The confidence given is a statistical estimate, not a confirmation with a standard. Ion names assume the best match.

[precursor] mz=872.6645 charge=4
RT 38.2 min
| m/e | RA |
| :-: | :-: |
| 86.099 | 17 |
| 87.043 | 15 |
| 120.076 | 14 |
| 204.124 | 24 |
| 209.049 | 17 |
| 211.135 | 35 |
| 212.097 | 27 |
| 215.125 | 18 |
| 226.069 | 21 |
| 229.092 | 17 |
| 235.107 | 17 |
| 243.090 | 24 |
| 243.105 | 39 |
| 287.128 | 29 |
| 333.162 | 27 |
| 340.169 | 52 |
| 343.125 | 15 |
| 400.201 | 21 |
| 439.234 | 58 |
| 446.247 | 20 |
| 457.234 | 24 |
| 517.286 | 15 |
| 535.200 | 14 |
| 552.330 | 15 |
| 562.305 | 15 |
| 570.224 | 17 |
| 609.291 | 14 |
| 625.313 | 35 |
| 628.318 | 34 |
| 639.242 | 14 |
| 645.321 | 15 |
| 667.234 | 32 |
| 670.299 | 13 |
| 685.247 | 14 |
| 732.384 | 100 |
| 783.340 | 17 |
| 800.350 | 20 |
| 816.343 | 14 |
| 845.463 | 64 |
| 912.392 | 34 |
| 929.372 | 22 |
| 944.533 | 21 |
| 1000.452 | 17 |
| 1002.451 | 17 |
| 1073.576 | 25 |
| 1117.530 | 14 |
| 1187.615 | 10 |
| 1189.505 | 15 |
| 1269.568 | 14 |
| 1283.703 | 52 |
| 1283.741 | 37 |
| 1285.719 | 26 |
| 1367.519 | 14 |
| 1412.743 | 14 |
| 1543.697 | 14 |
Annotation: y4 517.286, y6 732.384, y7 845.463, y8 944.533, y9 1073.576, y11 1283.703, y12 1412.743, b2 243.105, b4 457.234, y5-NH3 628.318, b6-H2O 625.313, internal PLEVI 552.330
Best candidate: NQLTSVGDEGGFAPNFNNNVEPLEVISQAIE(+57.02)K, probability 0.35; alternatively something unlisted, probability 0.65

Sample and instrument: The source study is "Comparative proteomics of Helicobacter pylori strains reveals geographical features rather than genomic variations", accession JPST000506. The sample: organism: Helicobacter pylori. Digestion protease: trypsin.